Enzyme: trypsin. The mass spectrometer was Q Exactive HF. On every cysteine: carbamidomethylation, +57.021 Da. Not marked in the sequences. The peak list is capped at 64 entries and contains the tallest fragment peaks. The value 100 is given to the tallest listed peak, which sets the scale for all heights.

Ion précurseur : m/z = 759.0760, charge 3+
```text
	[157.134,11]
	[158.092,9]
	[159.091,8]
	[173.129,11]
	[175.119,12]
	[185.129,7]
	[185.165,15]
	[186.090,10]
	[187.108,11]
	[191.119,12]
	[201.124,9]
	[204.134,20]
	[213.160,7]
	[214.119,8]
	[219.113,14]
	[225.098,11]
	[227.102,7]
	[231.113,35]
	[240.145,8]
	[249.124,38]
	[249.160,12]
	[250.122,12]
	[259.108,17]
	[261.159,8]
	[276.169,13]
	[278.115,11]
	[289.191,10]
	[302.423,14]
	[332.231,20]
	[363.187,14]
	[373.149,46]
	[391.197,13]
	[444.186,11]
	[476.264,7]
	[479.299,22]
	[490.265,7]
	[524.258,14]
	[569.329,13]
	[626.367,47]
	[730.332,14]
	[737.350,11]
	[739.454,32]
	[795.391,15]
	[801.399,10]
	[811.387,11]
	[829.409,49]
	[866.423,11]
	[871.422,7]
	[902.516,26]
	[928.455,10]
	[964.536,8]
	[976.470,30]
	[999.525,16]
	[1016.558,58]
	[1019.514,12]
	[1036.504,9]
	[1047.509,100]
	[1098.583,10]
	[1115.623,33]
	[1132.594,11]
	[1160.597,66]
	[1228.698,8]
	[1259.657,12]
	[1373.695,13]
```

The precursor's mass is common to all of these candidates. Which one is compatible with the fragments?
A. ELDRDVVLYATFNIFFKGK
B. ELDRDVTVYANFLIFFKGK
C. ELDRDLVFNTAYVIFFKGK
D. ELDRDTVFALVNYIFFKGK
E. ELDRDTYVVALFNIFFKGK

ELDRDTVFALVNYIFFKGK, listed as D. The number of matched b and y ions is 5 for A, 7 for B, 5 for C, 17 for D and 6 for E.

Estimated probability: 0.99
Peak assignments: int AL-CO 157.13, int TV-CO 173.13, int AL 185.13, int LV-CO 185.17, y2-NH3 187.11, int FA-CO 191.12, int TV 201.12, y2 204.13, int LV 213.16, int VN 214.12, int FA 219.11, b4-NH3 2+ 249.12, int IF 261.16, int FK 276.17, int NY 278.12, y3 332.23, int NYI 391.20, y4 479.30, int LVNY 490.27, b9 2+ 524.26, y5 626.37, b6 730.33, y6 739.45, b7-H2O 811.39, b7 829.41, y7 902.52, b8 976.47, y8-NH3 999.53, y8 1016.56, a9 1019.51, b9 1047.51, y9-NH3 1098.58, y9 1115.62, a10 1132.59, b10 1160.60, y10 1228.70, b11 1259.66, b12 1373.70